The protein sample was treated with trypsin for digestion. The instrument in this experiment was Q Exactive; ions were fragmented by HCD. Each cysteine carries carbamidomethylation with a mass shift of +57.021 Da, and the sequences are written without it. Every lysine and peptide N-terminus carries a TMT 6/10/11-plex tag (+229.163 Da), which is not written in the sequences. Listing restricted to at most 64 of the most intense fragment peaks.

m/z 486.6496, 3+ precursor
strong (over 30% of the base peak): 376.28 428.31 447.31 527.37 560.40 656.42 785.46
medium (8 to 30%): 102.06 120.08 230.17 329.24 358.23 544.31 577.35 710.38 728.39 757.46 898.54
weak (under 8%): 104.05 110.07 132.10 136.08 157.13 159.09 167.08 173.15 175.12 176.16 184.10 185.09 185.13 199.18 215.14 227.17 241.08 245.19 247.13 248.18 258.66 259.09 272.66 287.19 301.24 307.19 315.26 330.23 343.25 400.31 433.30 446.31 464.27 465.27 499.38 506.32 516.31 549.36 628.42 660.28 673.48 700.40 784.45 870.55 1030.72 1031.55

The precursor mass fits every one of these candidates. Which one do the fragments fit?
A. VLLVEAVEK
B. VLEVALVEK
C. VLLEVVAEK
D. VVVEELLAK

Choice D (VVVEELLAK).

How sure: confident
Fragment matches:
376.28	y1
447.31	y2
560.40	y3
673.48	y4
329.24	b1
428.31	b2
527.37	b3
656.42	b4
785.46	b5
898.54	b6
301.24	a1
400.31	a2
499.38	a3
628.42	a4
757.46	a5
870.55	a6
157.13	LA-CO internal
185.13	LA internal
199.18	LL-CO internal
227.17	LL internal
241.08	EE-H2O internal
259.09	EE internal
102.06	E immonium
230.17	intact tag